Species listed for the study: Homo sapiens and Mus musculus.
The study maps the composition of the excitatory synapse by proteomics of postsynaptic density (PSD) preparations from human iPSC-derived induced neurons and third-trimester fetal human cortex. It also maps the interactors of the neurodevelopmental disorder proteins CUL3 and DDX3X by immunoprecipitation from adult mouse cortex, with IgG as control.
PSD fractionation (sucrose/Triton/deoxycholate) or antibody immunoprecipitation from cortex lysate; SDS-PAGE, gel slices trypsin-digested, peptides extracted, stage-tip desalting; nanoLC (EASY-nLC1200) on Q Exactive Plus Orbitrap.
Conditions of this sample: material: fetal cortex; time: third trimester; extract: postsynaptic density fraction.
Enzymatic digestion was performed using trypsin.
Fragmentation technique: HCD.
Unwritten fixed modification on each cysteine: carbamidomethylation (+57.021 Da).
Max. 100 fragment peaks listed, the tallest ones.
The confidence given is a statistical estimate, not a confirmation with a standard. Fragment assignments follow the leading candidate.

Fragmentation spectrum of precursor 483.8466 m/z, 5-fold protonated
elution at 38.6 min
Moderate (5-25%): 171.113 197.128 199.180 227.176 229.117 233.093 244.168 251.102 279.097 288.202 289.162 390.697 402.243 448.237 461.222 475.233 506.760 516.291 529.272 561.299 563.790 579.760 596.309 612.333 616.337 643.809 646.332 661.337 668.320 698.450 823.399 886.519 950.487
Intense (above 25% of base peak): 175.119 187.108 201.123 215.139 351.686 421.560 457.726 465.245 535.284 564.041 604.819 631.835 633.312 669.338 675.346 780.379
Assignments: y1 +R = 175.119; y6++ = 351.686; y8++ +PD = 457.726; y10++ +ED = 579.760; y11++ +K = 643.809; y17+++ = 646.332; y18+++ +S = 675.346; b2 +YD = 279.097; a2 = 251.102
Match: YDLSGRPLNIKEDPDGENARR [0.90]
PTMs: none | Error: +1.1 ppm | Matched intensity: 29% | Measured neutral mass: 2414.197 Da